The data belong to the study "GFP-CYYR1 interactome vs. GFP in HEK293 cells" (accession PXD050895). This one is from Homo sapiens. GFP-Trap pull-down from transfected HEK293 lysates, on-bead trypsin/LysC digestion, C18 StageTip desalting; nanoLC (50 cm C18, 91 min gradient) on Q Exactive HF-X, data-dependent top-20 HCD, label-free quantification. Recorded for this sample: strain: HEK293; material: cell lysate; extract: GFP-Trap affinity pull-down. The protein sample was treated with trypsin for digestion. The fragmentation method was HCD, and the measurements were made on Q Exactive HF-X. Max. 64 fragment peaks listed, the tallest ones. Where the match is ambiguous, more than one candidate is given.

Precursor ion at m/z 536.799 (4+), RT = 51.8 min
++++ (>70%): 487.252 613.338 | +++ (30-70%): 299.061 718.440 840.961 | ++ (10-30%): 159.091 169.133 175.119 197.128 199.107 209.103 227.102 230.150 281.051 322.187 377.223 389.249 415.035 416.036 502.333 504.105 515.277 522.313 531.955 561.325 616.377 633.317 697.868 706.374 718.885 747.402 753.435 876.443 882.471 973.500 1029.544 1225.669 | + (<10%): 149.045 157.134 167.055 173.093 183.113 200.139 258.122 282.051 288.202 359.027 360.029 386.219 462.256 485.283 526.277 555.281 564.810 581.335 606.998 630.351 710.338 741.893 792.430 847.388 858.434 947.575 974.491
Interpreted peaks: 175.119 = y1 | 288.202 = y2 | 522.313 = y4 | 561.325 = b6 | 581.335 = y10++ | 630.351 = y16+++ | 718.440 = y6 | 792.430 = y13++ | 840.961 = y14++ | 947.575 = y8
Peptide call: AALAHPFFQDVTKPVPHLR
Est. probability: 99%
Mods: none
Elemental formula: C101H154N28O24
Bond coverage: 9 of 18
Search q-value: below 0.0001
Source protein: Cyclin-dependent kinase 2 (CDK2, P24941)
Residues: 279-297
Protein's organism: Homo sapiens
Observed mass: 2143.167 Da
Residues the ladder does not order: A1-L3, A4-H5, F7-Q9, D10-V11, T12-K13, P14-V15, P16-H17
Looks chimeric with: VPEWVDTVK, charge 2, m/z 536.79; its peaks: 197.128 = b2 | 462.256 = y4 | 747.402 = y6 | 876.443 = y7 | 973.500 = y8